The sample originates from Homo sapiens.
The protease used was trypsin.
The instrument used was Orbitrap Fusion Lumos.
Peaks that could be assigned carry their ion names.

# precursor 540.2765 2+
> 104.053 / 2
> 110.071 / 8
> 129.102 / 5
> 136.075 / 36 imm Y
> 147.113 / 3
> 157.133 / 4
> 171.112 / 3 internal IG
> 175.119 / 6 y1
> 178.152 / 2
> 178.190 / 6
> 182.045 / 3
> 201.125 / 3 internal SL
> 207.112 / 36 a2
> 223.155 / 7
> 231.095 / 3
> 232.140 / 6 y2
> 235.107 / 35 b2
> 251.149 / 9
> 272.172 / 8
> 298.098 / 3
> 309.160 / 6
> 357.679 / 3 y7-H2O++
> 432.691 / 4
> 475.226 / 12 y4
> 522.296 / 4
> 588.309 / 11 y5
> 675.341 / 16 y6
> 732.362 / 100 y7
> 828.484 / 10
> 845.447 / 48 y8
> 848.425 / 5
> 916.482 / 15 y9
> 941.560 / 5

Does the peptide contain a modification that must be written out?
No reportable modification.

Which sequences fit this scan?
YAIGSLNEGR
Probability correct: 0.99
Other possibilities: -

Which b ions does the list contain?
b2.

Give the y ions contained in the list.
y1, y2, y4, y5, y6, y7, y8 and y9.

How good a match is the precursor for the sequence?
Referenced to the computed m/z of 540.2776, the error is -2.1 ppm.

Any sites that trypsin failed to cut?
No.